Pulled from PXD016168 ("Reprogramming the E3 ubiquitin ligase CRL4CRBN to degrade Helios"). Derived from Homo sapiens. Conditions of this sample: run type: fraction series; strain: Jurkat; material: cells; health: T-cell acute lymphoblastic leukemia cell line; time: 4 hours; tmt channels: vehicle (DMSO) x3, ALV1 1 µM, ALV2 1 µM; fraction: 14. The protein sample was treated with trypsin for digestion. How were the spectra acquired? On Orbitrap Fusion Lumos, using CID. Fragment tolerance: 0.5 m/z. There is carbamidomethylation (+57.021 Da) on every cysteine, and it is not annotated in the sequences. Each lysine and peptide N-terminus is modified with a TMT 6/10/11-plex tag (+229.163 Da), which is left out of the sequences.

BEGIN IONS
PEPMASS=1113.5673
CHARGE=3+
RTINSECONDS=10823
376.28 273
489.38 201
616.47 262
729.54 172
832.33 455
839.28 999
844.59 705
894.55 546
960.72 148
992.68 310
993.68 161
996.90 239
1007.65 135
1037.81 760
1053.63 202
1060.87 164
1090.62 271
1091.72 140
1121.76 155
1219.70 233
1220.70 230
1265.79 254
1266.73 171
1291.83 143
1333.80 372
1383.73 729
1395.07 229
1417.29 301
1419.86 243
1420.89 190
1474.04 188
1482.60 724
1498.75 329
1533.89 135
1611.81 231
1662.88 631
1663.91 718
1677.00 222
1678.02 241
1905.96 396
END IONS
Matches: {"FQLSGQSIEAENEPENACLSTDSLIK": "fairly confident"}
Molecular formula: C137[13C]8H234N34[15N]2O51S
Calculated monoisotopic mass: 3337.6753 Da
Precursor mass error: +1.4 ppm
Share of listed intensity explained: 62%
Bond coverage: 9 of 25
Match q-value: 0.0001
Protein: Centrosomal protein of 192 kDa (CEP192, Q8TEP8)
Residues: 2384-2409
Species: Homo sapiens
Neutral mass: 3337.680 Da
Marked peaks: y1 376.28, y2 489.38, b13^2+ 832.33, y13^2+ 839.28, y14-18^2+ 894.55, y15^2+ 960.72, y7 992.68, y7 M+1 993.68, b17^2+ 1037.81, y17^2+ 1060.87, b8 1090.62, b8 M+1 1091.72, b9 1219.70, y9 1265.79, y9 M+1 1266.73, b11 1419.86, b11 M+1 1420.89, b25^2+ 1482.60, b12 1533.89, b13 1662.88, b13 M+1 1663.91, y13 1677.00, y13 M+1 1678.02